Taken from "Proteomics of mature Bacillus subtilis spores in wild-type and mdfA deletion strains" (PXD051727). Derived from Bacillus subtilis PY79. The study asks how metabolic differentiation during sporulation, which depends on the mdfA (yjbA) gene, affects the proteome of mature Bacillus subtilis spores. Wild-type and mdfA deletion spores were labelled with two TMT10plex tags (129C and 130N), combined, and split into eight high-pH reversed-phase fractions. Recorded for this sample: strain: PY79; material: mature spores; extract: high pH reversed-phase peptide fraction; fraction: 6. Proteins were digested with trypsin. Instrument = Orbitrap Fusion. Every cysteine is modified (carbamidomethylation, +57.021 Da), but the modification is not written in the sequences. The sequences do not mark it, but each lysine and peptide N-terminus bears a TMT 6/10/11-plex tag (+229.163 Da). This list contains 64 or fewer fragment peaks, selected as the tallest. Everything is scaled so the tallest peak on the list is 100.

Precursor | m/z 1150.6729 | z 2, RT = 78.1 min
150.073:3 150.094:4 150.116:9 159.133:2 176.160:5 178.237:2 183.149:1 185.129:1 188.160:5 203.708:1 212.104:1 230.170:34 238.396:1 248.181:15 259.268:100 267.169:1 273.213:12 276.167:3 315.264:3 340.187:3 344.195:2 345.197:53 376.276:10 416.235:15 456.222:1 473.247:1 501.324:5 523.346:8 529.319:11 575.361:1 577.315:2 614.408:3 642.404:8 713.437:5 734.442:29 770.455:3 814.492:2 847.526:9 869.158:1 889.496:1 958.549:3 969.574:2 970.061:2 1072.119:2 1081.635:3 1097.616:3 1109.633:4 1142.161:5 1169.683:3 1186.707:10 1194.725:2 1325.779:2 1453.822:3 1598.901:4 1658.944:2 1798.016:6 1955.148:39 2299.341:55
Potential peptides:
- N(deam)AIIATGSRPIELPNFK [0.99]
Mods: deamidation on N1 | Theoretical neutral mass: 2299.3306 Da | Intensity explained: 44% | Bond coverage: 12 of 16 | Protein match: Dihydrolipoyl dehydrogenase (pdhD, P21880) | Taxon: Bacillus subtilis
Peak assignments: y1 (376.276), y2 (523.346), y4 (734.442), y5 (847.526), y8 (1186.707), y13 (1658.944), b1 (345.197), b2 (416.235), b3 (529.319), b4 (642.404), b5 (713.437), b6 (814.492), b8 (958.549), b12 (1453.822), y8-NH3 (1169.683), y9-NH3 (1325.779), y16-H2O^2+ (969.574), y16-NH3^2+ (970.061), b9-NH3 (1097.616), a3 (501.324), a4 (614.408), precursor-NH3^2+ (1142.161), internal-PIE (340.187), intact tag (230.170)